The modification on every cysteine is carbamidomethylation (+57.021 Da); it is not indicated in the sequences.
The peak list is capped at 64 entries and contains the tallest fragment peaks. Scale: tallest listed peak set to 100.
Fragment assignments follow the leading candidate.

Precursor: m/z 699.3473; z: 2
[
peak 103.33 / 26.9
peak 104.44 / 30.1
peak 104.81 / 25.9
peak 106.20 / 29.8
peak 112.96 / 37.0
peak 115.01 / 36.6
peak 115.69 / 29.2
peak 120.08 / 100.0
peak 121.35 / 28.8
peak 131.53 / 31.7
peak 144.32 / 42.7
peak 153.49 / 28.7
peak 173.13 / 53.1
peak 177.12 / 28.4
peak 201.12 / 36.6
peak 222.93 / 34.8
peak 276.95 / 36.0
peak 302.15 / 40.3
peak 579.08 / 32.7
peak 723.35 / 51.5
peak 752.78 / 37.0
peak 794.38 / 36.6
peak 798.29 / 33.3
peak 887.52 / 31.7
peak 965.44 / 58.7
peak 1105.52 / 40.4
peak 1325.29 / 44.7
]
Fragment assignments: 120.08 is imm(F), 302.15 is b3-H2O, 723.35 is y6, 794.38 is y7, 965.44 is y9
Interpretation: ATFLGNAPCGVYK
Estimated confidence: probable
Calculated mass: 1396.6809 Da
Error: -0.6 ppm
Cleavages seen: 3 of 12
From protein: Large ribosomal subunit protein mL46 (MRPL46, A0A671Y7B7)
Residues: 222-234
Taxon: Sparus aurata
Measured neutral mass: 1396.680 Da

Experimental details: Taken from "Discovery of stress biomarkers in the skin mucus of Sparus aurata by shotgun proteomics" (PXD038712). organism=Sparus aurata. Sample conditions: material: skin mucus; treatment: hypoxia. The protease used was trypsin. Run on Q Exactive.